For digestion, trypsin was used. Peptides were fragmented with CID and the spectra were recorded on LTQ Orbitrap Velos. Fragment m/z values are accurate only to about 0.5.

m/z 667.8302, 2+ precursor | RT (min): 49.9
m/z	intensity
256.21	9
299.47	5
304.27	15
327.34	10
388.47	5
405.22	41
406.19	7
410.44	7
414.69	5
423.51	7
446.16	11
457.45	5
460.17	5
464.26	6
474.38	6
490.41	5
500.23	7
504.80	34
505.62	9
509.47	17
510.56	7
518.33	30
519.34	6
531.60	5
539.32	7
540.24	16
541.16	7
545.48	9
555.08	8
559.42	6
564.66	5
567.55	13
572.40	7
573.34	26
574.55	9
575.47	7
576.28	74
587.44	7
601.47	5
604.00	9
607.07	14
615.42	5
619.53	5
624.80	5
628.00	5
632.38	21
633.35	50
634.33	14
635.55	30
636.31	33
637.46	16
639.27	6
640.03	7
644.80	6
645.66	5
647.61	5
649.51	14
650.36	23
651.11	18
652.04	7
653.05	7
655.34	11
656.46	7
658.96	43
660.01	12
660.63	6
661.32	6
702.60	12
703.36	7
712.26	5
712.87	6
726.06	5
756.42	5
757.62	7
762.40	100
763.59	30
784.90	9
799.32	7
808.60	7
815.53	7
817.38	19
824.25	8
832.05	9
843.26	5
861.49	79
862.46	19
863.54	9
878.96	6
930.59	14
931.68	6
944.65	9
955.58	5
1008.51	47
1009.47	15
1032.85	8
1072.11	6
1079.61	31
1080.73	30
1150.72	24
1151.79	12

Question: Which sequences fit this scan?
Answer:
- ALAAM[+15.9949]VEDLTER | 99%

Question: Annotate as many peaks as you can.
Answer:
- y6, 762.40
- y7, 861.49
- y5, 633.35
- y8, 1008.51
- prec-H2O(2+), 658.96
- y3, 405.22
- y8(2+), 504.80
- y9, 1079.61
- y6 iso1, 763.59
- y4, 518.33
- b6, 573.34
- y10, 1150.72
- y11(2+), 632.38
- y7 iso1, 862.46
- b8, 817.38
- y9(2+), 540.24
- y2, 304.27
- y8 iso1, 1009.47
- y5 iso1, 634.33
- b9, 930.59
- y10 iso1, 1151.79
- b4, 327.34
- b3, 256.21
- y3 iso1, 406.19
- b8-H2O, 799.32
- b5, 474.38
- y4 iso1, 519.34
- b9 iso1, 931.68
- y5-H2O, 615.42

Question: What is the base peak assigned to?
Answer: Ion y6 is the peak at m/z 762.40: the last 6 residues (EDLTER), charge 1+.